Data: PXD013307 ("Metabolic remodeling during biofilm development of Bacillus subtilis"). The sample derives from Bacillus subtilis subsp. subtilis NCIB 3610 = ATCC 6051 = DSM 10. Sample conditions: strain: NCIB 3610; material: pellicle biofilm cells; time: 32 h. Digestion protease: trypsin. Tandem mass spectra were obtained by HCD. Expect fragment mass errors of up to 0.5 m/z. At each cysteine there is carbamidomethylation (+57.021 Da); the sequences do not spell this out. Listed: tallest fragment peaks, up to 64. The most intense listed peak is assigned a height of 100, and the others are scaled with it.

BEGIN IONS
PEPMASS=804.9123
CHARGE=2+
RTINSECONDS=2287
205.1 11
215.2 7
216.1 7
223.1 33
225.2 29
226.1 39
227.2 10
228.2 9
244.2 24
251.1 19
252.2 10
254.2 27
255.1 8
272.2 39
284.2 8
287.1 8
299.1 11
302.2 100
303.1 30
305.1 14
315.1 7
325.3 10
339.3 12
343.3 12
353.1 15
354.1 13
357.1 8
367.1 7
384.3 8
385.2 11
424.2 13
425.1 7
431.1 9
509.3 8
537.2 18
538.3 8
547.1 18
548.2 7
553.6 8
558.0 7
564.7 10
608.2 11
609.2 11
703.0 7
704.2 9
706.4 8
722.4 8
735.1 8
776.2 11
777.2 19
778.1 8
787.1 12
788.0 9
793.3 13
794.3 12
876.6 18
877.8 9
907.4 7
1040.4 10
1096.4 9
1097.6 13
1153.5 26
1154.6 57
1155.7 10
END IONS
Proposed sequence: HSQALANALGTDKPW [99%]
Modified residues: none; Calculated monoisotopic mass: 1607.8056 Da; Precursor error: +2.8 ppm; Protein: Uncharacterized acyl-CoA thioester hydrolase YkhA (ykhA, P49851); Location: 158-172; Protein's organism: Bacillus subtilis; Neutral mass: 1607.810 Da
Peak identities:
205.1: y1
302.2: y2
225.2: b2
353.1: b3
424.2: b4
537.2: b5
608.2: b6
722.4: b7
793.3: b8
284.2: y2-H2O
704.2: b7-H2O
325.3: a3
509.3: a5
538.3: b5 isotope